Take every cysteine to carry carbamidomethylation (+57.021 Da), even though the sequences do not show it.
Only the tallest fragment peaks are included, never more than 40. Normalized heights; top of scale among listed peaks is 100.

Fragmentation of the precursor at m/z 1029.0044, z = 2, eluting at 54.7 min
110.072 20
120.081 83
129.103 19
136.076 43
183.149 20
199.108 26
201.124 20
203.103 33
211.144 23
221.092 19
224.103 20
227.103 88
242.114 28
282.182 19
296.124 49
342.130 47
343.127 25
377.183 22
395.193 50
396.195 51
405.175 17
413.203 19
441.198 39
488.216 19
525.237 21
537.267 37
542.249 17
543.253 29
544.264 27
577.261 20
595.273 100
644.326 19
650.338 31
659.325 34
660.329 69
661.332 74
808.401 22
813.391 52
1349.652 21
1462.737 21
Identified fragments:
y4 441.198
y6 595.273
b7 813.391
b12 1349.652
b13 1462.737
y6-H2O 577.261
PGS-H2O internal 224.103
PGS internal 242.114
PGSY internal 405.175
PPLND internal 537.267
imm(H) 110.072
imm(Y) 136.076
Potential peptides: {"HGLVQDYPPLNDIPGSYTA": "probable"}
Error: +2.0 ppm; Explained intensity: 30%; Protein's organism: Saccharomyces cerevisiae; Observed mass: 2055.994 Da; Order not fixed by the main ion series: H1-Y7, P8-D12, P14-G15, S16-A19

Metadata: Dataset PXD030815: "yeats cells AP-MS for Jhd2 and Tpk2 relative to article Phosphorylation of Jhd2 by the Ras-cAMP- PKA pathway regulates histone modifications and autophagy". The material is from Saccharomyces cerevisiae. Recorded for this sample: material: affinity-purified protein complexes from cell lysate; medium: YPD rich medium; time: grown to OD600 1.0; extract: anti-FLAG or IgG bead affinity purification, on-bead trypsin digest. Digest: trypsin. Instrument = Q Exactive HF; fragmentation = HCD.